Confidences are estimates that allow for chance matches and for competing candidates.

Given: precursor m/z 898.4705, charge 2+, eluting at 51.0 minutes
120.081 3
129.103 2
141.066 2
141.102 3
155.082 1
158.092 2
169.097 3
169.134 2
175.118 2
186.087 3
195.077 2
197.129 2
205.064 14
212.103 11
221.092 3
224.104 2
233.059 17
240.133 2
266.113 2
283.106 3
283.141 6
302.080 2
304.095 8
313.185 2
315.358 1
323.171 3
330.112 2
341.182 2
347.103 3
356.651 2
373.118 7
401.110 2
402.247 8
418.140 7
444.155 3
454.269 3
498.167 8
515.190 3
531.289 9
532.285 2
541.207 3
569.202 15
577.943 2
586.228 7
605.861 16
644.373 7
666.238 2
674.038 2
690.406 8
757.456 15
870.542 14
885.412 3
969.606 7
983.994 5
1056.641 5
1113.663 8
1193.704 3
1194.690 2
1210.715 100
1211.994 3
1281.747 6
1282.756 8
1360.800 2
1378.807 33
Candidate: AC[Carbamidomethyl]AN[Deamidated]PAPGSVILLENLR (confidence 98%)
Molecular formula: C77H130N22O25S | Calculated mass: 1794.9298 Da | Backbone bonds with an ion: 12 of 16 | Source protein: Phosphoglycerate kinase 2 (PGK2, P07205) | Location: 107-123 | Measured neutral mass: 1794.926 Da | Stretches of unproven order: A1-N4, N15-L16
Peak labels: 1210.715 = y11; 1378.807 = y13; 605.861 = y11++; 569.202 = b6-NH3; 757.456 = y6; 870.542 = y7; 531.289 = y4; 498.167 = b5-NH3; 402.247 = y3; 1113.663 = y10; 1282.756 = y12 M+1; 644.373 = y5; 586.228 = b6; 418.140 = b4; 969.606 = y8; 1281.747 = y12; 1056.641 = y9; 444.155 = internal-C[Carbamidomethyl]AN[Deamidated]P; 347.103 = internal-C[Carbamidomethyl]AN[Deamidated]; 454.269 = internal-PGSVI; 323.171 = internal-PAPG; 141.102 = internal-PA-CO; 515.190 = b5; 169.097 = internal-PA; 341.182 = internal-PGSV; 1360.800 = y13-H2O; 401.110 = b4-NH3; 158.092 = y1-NH3; 175.118 = y1; 155.082 = internal-PG

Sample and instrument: The biological material was derived from Homo sapiens. The protein sample was treated with trypsin for digestion. These are HCD spectra.